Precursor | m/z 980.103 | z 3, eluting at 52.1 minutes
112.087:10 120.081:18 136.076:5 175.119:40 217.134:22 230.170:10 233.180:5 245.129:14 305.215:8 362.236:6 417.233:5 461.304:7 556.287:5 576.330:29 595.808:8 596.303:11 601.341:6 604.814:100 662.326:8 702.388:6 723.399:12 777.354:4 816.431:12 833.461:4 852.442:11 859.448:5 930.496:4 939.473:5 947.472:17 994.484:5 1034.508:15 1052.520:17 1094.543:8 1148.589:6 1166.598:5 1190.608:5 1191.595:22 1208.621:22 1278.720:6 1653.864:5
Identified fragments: 112.09: R-NH3 immonium | 120.08: F immonium | 175.12: y1 | 217.13: int(PF-CO) | 245.13: int(PF) | 305.22: tag ion | 362.24: b1 | 417.23: y7^2 | 461.30: b2 | 556.29: y9^2 | 576.33: b3 | 595.81: y10-H2O^2 | 596.30: y10-NH3^2 | 601.34: y5-NH3 | 604.81: y10^2 | 662.33: y11^2 | 702.39: y6-NH3 | 723.40: b4 | 777.35: y13^2 | 816.43: y7-NH3 | 833.46: y7 | 852.44: b5 | 939.47: b6 | 947.47: y8-NH3 | 1094.54: y9-NH3 | 1190.61: y10-H2O | 1191.60: y10-NH3 | 1208.62: y10
Peptide: (+304.21)-GVDFESSEDDDDDPFMNTSSLRR [almost certain]
Calculated mass: 2937.2895 Da
Share of listed intensity explained: 83%
Bond coverage: 12 of 22
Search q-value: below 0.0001
Protein match: Double-strand break repair protein MRE11 (MRE11, P49959)
Residues: 683-705
Taxon: Homo sapiens

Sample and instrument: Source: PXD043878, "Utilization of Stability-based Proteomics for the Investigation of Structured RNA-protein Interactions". The biological material was derived from Homo sapiens. Sample conditions: strain: LNCaP; material: nuclear lysate. Proteolysis was carried out with trypsin. MS2 spectra: HCD, acquired on Orbitrap Exploris 480.